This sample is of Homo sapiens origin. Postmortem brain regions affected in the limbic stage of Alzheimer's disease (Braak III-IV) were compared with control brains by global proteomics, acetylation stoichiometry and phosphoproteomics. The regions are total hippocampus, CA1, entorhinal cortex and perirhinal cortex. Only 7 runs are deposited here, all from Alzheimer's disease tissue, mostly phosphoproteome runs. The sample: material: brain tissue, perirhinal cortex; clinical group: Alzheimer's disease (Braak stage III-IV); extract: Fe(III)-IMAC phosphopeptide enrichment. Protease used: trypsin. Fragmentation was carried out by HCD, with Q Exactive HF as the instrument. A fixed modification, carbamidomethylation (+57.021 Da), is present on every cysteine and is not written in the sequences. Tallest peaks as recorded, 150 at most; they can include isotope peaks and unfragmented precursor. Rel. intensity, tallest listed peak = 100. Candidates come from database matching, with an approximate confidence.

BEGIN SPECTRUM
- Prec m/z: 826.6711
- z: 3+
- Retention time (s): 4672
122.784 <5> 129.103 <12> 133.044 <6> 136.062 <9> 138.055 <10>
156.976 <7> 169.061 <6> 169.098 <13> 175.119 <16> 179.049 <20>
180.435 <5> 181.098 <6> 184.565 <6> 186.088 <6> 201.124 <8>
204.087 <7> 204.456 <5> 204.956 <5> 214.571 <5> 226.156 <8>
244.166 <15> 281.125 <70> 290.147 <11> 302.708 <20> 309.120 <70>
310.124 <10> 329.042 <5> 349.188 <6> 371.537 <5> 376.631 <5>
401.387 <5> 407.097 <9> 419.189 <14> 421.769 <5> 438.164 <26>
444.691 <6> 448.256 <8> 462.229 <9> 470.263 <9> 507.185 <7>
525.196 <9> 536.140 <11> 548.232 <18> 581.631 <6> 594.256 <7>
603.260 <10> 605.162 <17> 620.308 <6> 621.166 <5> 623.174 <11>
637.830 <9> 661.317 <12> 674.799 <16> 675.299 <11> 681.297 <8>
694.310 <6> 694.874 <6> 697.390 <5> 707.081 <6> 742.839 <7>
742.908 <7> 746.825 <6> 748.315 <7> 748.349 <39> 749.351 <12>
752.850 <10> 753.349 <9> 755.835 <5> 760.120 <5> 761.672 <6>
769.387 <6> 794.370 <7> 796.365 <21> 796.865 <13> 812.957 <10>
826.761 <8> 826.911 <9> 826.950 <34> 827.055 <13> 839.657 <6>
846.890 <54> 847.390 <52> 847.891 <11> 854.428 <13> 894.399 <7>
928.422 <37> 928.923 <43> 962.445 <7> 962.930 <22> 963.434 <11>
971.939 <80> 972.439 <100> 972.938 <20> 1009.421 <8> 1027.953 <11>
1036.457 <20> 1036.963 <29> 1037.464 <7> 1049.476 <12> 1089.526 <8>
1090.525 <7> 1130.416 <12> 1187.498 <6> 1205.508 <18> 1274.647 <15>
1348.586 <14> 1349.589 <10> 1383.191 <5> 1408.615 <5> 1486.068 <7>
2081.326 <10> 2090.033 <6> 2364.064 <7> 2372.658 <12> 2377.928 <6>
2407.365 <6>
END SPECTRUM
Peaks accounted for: 175.12: y(1); 290.15: y(2); 419.19: y(3); 548.23: y(4); 661.32: y(5); 748.35: y(6); 962.45: y(8); 1049.48: y(9); 1348.59: y(12); 674.80: y(12) 2+; 752.85: y(13) 2+; 796.37: y(14) 2+; 846.89: y(15) 2+; 928.42: y(16) 2+; 971.94: y(17) 2+; 1036.46: y(18) 2+; 169.06: b(2); 407.10: b(4); 536.14: b(5); 623.17: b(6); 1130.42: b(10); 962.93: y(17)-H2O 2+; 1027.95: y(18)-NH3 2+; 309.12: b(4)-H3PO4; 438.16: b(5)-H3PO4; 525.20: b(6)-H3PO4; 605.16: b(6)-H2O; 201.12: int SL; 310.12: b(4)-H3PO4 isotope; 675.30: y(12) 2+ isotope; 749.35: y(6) isotope; 753.35: y(13) 2+ isotope; 796.87: y(14) 2+ isotope; 847.39: y(15) 2+ isotope; 847.89: y(15) 2+ 2nd isotope; 928.92: y(16) 2+ isotope; 963.43: y(17)-H2O 2+ isotope; 972.44: y(17) 2+ isotope; 972.94: y(17) 2+ 2nd isotope; 1036.96: y(18) 2+ isotope; 1037.46: y(18) 2+ 2nd isotope; 1349.59: y(12) isotope
Interpretation: (-17.03)-QGS(+79.97)AESYTSRPSDSDVSLEEDR (almost certain)
Modified residues: cyclisation to pyroglutamate on the N-terminus and phosphorylation on S3
Theoretical neutral mass: 2476.9868 Da
Mass error: +1.9 ppm
Explained intensity: 58%
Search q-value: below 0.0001
Measured neutral mass: 2476.991 Da
Order taken from the database: Q1-G2, S3-A4, P11-D13, D15-V16